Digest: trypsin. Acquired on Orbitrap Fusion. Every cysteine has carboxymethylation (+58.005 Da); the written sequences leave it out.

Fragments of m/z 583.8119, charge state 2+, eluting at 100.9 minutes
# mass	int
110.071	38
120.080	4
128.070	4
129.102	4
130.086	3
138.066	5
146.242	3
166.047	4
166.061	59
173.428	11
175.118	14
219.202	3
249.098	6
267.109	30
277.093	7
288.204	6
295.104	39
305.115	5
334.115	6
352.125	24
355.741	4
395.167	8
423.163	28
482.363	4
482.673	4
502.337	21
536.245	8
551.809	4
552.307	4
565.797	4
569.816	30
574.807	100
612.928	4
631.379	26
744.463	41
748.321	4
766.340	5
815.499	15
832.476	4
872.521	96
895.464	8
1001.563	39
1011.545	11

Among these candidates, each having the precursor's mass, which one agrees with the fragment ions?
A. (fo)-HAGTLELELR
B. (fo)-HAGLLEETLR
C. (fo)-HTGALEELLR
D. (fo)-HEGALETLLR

Answer: D, (fo)-HEGALETLLR. Ion matches (b and y): 5 for A, 4 for B, 7 for C and 14 for D.

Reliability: high, 90%
Ion assignments: 175.118 is y(1); 288.204 is y(2); 502.337 is y(4); 631.379 is y(5); 744.463 is y(6); 815.499 is y(7); 872.521 is y(8); 1001.563 is y(9); 166.061 is b(1); 295.104 is b(2); 352.125 is b(3); 423.163 is b(4); 536.245 is b(5); 766.340 is b(7); 277.093 is b(2)-H2O; 334.115 is b(3)-H2O; 748.321 is b(7)-H2O; 138.066 is a(1); 267.109 is a(2); 395.167 is a(4); 574.807 is precursor-H2O^2; 110.071 is H immonium